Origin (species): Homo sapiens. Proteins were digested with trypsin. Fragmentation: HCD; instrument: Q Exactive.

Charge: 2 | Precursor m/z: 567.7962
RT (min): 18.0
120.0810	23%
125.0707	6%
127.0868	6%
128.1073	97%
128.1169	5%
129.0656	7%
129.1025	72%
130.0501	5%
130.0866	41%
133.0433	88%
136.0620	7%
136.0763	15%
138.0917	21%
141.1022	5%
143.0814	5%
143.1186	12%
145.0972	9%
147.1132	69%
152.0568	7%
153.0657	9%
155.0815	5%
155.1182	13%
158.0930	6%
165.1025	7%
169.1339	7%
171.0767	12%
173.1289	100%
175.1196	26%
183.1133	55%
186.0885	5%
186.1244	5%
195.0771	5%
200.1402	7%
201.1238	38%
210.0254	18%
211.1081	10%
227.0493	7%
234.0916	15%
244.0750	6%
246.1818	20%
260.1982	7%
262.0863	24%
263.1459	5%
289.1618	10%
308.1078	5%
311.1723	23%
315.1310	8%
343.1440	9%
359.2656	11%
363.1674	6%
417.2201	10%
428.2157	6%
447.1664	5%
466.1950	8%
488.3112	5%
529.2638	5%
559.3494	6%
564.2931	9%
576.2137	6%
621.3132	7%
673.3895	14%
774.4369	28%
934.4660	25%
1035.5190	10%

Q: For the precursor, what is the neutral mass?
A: A neutral mass of 1133.578 Da follows from (m/z − 1.00728) × 2.

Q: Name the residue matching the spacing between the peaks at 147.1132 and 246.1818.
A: The two peaks differ by 99.0686; this matches valine (V), residue mass 99.0684.

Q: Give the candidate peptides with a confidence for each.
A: VTC(cam)TNAELVK
P(correct): 99%

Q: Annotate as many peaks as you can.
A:
129.1025 y1-H2O
130.0866 y1-NH3
133.0433 C(cam) immonium
147.1132 y1
173.1289 a2
183.1133 b2-H2O
201.1238 b2
246.1818 y2
315.1310 internal NAE
343.1440 b3-H2O
359.2656 y3
428.2157 internal NAEL
447.1664 internal C(cam)TNA
488.3112 y4
559.3494 y5
673.3895 y6
774.4369 y7
934.4660 y8
1035.5190 y9

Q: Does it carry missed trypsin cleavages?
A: No.